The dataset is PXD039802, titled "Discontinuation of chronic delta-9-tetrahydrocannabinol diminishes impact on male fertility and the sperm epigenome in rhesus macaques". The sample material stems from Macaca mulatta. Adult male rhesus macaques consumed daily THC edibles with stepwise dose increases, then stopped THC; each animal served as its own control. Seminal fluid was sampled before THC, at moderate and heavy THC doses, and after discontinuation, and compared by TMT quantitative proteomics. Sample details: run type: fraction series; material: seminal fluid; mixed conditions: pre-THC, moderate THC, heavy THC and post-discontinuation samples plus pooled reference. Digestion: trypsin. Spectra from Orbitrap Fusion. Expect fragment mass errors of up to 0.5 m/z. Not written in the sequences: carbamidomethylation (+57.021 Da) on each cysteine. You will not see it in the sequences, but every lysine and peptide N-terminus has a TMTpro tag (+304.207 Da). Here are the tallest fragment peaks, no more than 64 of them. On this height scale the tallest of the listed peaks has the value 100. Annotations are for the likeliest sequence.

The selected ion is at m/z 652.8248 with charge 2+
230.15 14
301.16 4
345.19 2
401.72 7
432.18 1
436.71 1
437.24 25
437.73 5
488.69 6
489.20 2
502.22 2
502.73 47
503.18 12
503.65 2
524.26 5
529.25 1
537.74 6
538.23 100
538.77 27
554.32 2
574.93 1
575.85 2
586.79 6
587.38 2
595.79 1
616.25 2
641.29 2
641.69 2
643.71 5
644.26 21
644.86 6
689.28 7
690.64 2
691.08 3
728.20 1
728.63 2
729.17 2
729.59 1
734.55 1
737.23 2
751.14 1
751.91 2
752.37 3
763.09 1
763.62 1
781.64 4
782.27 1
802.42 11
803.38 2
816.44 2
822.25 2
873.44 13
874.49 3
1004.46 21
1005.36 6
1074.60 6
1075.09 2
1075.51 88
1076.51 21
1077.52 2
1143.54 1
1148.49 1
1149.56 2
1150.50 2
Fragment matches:
* 230.15 = y2 +PN
* 301.16 = y3 +A
* 503.18 = y5 +AM
* 616.25 = y6 +L
* 689.28 = b3 +SCH
* 802.42 = b4 +L
* 401.72 = b4++
* 873.44 = b5 +A
* 437.24 = b5++
* 1004.46 = b6 +M
* 502.73 = b6++
* 1075.51 = b7 +A
* 538.23 = b7++
* 586.79 = b8++ +P
* 524.26 = a2
* 643.71 = precursor-H2O++
* 803.38 = b4 isotope
* 874.49 = b5 isotope
* 1005.36 = b6 isotope
* 1076.51 = b7 isotope
Hits: {"SCHLAMAPN": "99%"}
Mods: only the fixed ones
Elemental formula: C48[13C]7H90N14[15N]2O16S2
Monoisotopic mass: 1303.6338 Da
Matched intensity: 74%
Backbone bonds with an ion: 6 of 8
Order not shown by the fragments: S1-H3